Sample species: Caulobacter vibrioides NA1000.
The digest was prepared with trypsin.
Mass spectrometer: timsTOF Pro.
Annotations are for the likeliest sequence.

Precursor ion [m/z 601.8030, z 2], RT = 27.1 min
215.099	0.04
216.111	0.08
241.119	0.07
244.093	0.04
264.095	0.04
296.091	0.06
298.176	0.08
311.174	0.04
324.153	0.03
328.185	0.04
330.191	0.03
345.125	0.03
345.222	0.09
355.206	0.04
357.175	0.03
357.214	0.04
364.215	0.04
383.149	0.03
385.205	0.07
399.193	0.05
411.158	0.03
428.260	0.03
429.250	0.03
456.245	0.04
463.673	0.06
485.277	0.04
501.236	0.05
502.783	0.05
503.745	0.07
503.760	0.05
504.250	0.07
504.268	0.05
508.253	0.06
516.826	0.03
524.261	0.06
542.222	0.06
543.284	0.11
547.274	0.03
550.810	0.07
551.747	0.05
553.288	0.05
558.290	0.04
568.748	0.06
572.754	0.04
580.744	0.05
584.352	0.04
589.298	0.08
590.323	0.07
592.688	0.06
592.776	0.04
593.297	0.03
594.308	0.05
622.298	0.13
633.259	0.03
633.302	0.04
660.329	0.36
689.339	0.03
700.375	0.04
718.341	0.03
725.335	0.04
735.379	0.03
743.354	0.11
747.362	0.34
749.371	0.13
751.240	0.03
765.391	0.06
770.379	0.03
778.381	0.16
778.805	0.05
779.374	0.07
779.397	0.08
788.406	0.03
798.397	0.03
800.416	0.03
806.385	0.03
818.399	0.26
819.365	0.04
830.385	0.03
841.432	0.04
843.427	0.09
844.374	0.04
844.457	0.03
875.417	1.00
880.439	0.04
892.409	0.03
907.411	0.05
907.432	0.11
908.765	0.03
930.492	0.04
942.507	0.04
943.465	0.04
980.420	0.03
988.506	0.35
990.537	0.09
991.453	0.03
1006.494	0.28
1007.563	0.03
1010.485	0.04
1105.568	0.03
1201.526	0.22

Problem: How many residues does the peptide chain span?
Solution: A total of 12 residues.

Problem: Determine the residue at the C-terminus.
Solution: Arginine (R).

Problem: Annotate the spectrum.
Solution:
345.22 y3
589.30 y5
660.33 y6
747.36 y7
818.40 y8
875.42 y9
988.51 y10
215.10 b2
328.19 b3
385.21 b4
456.25 b5
543.28 b6
743.35 b8
725.34 b8-H2O
1010.49 b11-H2O
357.21 a4
593.30 p-NH3²⁺

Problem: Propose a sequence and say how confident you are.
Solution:
  DVLGASAEDVAR - very high